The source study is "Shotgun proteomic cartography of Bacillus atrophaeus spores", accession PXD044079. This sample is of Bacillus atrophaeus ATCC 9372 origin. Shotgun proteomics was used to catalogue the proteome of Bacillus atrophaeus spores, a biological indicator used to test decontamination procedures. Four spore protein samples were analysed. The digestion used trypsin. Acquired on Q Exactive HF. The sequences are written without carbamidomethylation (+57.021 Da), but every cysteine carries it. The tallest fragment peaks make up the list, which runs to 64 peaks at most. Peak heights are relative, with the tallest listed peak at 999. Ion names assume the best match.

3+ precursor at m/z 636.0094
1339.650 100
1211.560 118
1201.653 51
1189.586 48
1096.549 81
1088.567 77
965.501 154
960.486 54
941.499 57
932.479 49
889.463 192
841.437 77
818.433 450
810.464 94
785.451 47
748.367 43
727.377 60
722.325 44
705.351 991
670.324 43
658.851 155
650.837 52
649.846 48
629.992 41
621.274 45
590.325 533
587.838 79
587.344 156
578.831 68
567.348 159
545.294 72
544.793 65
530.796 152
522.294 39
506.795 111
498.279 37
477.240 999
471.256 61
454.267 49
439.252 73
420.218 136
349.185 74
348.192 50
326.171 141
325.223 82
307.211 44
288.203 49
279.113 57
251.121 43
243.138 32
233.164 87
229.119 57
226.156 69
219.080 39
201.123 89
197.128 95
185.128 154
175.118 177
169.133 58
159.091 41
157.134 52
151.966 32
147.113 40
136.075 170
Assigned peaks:
ion	m/z
y1	175.118
y3	349.185
y4	420.218
y5	477.240
y6	590.325
y7	705.351
y8	818.433
y9	965.501
y10	1096.549
y11	1211.560
y12	1339.650
y16^2	889.463
b2	226.156
b3	325.223
b4	454.267
b5	567.348
b7	810.464
b8	941.499
b8^2	471.256
b9	1088.567
b9^2	544.793
b10	1201.653
b11^2	658.851
b3-H2O	307.211
b11-H2O^2	649.846
internal PV-CO	169.133
internal PV	197.128
internal VE-CO	201.123
internal VE	229.119
internal MF-CO	251.121
internal MF	279.113
internal PVE	326.171
internal PVEI	439.252
b9^2 13C	545.294
Peptide candidates: {"KPVEIKDMFIDIGASSR": "confident"}
Modified residues: none
Precursor mass error: +1.8 ppm
Share of listed intensity explained: 74%
Bond coverage: 15 of 16
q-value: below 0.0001
Order taken from the database: none